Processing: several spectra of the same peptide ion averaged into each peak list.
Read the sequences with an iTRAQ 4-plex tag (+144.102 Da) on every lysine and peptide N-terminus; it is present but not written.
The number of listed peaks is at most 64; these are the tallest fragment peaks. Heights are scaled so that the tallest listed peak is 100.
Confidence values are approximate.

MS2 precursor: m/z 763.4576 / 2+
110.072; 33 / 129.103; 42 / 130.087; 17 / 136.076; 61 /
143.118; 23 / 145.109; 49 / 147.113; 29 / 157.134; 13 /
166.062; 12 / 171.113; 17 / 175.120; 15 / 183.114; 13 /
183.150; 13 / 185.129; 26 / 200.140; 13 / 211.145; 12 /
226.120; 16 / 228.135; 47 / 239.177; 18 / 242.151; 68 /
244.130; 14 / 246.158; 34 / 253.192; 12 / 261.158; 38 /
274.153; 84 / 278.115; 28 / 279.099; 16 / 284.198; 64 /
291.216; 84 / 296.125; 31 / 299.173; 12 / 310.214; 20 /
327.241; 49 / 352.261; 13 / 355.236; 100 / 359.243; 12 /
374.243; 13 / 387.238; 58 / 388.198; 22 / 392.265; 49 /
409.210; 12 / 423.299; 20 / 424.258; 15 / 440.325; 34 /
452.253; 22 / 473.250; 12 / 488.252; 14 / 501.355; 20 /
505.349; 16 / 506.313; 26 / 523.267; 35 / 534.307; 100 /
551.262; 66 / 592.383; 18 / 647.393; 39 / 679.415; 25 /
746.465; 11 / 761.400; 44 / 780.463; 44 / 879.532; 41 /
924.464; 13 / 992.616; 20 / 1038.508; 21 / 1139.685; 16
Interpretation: EIFIVTSSLTK 99%
Calculated monoisotopic mass: 1524.9007 Da; Order not fixed by the main ion series: none
Fragment matches: 145.109 [whole tag], 246.158 [a1], 274.153 [b1], 291.216 [y1], 359.243 [a2], 374.243 [int(IFI)], 387.238 [b2], 392.265 [y2], 505.349 [y3], 506.313 [a3], 534.307 [b3], 592.383 [y4], 647.393 [b4], 679.415 [y5], 746.465 [b5], 780.463 [y6], 879.532 [y7], 992.616 [y8], 1139.685 [y9]

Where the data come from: The material is from Plasmodium falciparum. Fragmentation = HCD.